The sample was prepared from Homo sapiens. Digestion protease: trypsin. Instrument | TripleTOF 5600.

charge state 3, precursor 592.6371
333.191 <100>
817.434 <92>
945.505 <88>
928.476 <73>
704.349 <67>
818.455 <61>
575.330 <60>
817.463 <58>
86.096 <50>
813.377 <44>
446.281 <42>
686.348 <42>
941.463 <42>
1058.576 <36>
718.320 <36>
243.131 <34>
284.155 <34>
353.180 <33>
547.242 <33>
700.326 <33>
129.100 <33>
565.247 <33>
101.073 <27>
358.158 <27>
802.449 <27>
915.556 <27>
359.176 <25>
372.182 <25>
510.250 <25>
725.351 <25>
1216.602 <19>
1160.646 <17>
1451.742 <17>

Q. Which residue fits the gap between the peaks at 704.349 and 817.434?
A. gap=113.085; residue=leucine or isoleucine (L/I); residue mass=113.084

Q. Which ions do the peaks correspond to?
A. y2 +WK at 333.191, y3 +L at 446.281, y4 +E at 575.330, y5 +E at 704.349, y6 +I at 817.434, y7 +Q at 945.505, y8 +L at 1058.576, b7 at 718.320, y1-H2O at 129.100, y5-H2O at 686.348, y7-NH3 at 928.476, b3-H2O at 284.155, b7-H2O at 700.326, b9-H2O at 941.463, LE internal at 243.131, LED internal at 358.158, imm. L/I at 86.096

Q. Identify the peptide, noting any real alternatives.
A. TSLEDATLQIEELWK [almost certain, 99%]

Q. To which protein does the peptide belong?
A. PMS1 protein homolog 1 (PMS1, P54277), residues 596 to 610.